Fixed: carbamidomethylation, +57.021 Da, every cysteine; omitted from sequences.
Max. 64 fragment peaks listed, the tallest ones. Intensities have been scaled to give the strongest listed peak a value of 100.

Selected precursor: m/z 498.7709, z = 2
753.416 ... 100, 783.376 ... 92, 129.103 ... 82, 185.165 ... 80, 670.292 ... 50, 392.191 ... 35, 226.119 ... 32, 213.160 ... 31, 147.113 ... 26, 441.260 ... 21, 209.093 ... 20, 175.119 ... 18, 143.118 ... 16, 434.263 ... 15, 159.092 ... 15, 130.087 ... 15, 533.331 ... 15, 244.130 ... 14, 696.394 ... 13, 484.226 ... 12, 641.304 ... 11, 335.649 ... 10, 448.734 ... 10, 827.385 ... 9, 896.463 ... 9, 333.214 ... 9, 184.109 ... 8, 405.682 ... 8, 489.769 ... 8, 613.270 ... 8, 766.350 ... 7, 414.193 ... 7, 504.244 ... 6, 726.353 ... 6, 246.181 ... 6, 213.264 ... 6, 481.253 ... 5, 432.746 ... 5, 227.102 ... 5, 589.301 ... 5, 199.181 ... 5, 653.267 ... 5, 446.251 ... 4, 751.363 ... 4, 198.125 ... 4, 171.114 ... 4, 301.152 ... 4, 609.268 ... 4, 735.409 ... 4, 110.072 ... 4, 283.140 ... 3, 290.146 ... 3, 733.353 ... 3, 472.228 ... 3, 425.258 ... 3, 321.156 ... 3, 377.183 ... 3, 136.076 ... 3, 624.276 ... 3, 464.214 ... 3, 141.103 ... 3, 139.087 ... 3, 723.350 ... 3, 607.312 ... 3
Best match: DKGYVTSVK (high, 99%)
Elemental formula: C44H73N11O15
Calculated monoisotopic mass: 995.5288 Da
Share of listed intensity explained: 42%
Species: Danio rerio
Neutral mass: 995.527 Da
Order not shown by the fragments: none
Interpreted peaks: 129.10 is y1-H2O; 130.09 is y1-NH3; 136.08 is imm(Y); 147.11 is y1; 226.12 is b2-H2O; 227.10 is b2-NH3; 244.13 is b2; 246.18 is y2; 283.14 is b3-H2O; 301.15 is b3; 333.21 is y3; 432.75 is y8-NH3(2+); 434.26 is y4; 441.26 is y8(2+); 464.21 is b4; 489.77 is p-H2O(2+); 533.33 is y5; 696.39 is y6; 733.35 is b7-H2O; 735.41 is y7-H2O; 751.36 is b7; 753.42 is y7

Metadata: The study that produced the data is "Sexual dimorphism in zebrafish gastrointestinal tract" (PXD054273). This sample is of Danio rerio origin. Sample details: material: gastrointestinal tract. Peptides were produced with trypsin as the protease. Fragmentation: HCD; instrument: Q Exactive HF.